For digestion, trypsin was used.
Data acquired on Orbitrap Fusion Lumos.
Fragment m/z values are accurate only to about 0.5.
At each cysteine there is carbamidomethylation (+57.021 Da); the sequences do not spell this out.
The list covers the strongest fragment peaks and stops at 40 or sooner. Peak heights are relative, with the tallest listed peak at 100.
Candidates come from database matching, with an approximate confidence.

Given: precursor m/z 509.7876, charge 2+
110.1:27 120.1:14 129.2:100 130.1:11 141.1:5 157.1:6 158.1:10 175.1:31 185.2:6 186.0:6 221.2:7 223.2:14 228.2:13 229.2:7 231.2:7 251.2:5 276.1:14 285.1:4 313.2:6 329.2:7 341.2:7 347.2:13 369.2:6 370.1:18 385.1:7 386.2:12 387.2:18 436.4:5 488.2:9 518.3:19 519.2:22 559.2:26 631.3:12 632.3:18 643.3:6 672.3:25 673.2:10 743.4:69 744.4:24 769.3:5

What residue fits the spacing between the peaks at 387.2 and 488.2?
The spacing of 101.0 matches threonine (T), whose residue mass is 101.0.

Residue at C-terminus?
The residue is arginine (R).

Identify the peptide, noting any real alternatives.
1) FKAIATPDR (0.99)

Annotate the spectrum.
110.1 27 unassigned
120.1 14 unassigned
129.2 100 unassigned
130.1 11 unassigned
141.1 5 unassigned
157.1 6 y1-H2O
158.1 10 y1-NH3
175.1 31 y1
185.2 6 unassigned
186.0 6 unassigned
221.2 7 unassigned
223.2 14 unassigned
228.2 13 unassigned
229.2 7 unassigned
231.2 7 unassigned
251.2 5 unassigned
276.1 14 b2
285.1 4 unassigned
313.2 6 unassigned
329.2 7 b3-H2O
341.2 7 unassigned
347.2 13 b3
369.2 6 y3-H2O
370.1 18 y3-NH3
385.1 7 unassigned
386.2 12 unassigned
387.2 18 y3
436.4 5 y8++
488.2 9 y4
518.3 19 unassigned
519.2 22 unassigned
559.2 26 y5
631.3 12 unassigned
632.3 18 b6
643.3 6 unassigned
672.3 25 y6
673.2 10 y6 iso1
743.4 69 y7
744.4 24 y7 iso1
769.3 5 unassigned